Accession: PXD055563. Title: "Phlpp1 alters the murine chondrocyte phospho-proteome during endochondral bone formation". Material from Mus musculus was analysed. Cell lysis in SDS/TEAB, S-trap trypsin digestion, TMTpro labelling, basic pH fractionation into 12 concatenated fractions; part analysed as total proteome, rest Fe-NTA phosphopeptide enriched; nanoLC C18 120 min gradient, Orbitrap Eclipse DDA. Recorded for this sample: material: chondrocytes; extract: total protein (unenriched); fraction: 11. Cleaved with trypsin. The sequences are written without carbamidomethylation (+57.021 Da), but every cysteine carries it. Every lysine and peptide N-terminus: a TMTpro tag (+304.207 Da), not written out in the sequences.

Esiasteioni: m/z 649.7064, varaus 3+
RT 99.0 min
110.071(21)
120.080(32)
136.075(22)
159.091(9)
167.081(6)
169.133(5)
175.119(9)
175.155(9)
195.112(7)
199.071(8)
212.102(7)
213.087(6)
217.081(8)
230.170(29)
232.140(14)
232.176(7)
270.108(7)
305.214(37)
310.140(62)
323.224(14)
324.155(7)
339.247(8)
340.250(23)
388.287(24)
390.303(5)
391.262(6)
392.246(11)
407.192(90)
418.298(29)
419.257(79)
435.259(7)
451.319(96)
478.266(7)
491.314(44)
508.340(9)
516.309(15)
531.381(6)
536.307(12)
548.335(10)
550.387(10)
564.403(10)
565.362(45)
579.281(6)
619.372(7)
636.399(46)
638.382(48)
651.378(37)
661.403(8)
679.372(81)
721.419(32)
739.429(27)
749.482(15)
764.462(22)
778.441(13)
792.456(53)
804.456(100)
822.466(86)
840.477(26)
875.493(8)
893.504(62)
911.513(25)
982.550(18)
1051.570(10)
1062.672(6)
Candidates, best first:
- SVFTTAASELANK (high)
Chemical formula: C74[13C]14H145N17[15N]4O27; Calculated mass: 1946.0970 Da; Mass error: +0.2 ppm; Intensity explained: 44%; From protein: E3 SUMO-protein ligase RanBP2 (Ranbp2, Q9ERU9); Position in protein: 1134-1146; Species: Mus musculus
Assigned peaks: y1 +K at 451.319, y2 +N at 565.362, y3 +A at 636.399, y4 +L at 749.482, y12^2 at 778.441, b1 +S at 392.246, b2 +V at 491.314, b3 +F at 638.382, b4 +T at 739.429, b5 +T at 840.477, b6 +A at 911.513, b7 +A at 982.550, y2-NH3 at 548.335, y3-NH3 at 619.372, b4-H2O at 721.419, b5-H2O at 822.466, b6-H2O at 893.504, b8-H2O at 1051.570, int SE-H2O at 199.071, int SE at 217.081, immonium F at 120.080, intact tag at 305.214